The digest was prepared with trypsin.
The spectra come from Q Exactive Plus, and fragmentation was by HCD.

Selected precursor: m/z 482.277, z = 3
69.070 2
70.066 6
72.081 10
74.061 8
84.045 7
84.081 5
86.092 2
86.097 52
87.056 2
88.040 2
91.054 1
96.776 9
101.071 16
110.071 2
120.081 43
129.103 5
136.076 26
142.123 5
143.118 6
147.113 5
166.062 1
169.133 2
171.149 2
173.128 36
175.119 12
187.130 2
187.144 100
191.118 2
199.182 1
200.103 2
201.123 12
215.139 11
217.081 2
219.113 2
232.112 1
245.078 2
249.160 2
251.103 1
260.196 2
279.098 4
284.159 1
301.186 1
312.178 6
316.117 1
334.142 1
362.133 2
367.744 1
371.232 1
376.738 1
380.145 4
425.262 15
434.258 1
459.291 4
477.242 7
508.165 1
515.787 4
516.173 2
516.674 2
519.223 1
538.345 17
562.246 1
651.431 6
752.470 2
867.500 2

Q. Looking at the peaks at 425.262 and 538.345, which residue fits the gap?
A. Gap of 113.083 observed, consistent with residue mass 113.084 for leucine or isoleucine (L/I).

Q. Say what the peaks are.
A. y1 +R 175.119 | y2 +H 312.178 | y3 +L 425.262 | y4 +I 538.345 | y5 +I 651.431 | y7 +DT 867.500 | y7²⁺ 434.258 | y8²⁺ +Y 515.787 | b2 +TI 215.139 | b3-H2O 284.159 | a1 74.061 | a2 187.144 | internal-IS-CO 173.128 | internal-IS 201.123 | internal-DT 217.081 | internal-YD-CO 251.103 | internal-YD 279.098 | internal-YDT-H2O 362.133 | internal-YDT 380.145 | imm. L/I 86.097 | imm. D 88.040 | imm. H 110.071 | imm. Y 136.076

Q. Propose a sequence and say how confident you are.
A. {"TISLYDTIILHR": "very strong"}

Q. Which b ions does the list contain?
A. b2.

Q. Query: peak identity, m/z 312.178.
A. What appears at m/z 312.178 is y2, namely the last 2 residues (HR), charge 1+.

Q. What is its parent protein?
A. Bifunctional oligoribonuclease and PAP phosphatase NrnA (nrnA, O34600, Bacillus subtilis), residues 8 to 19.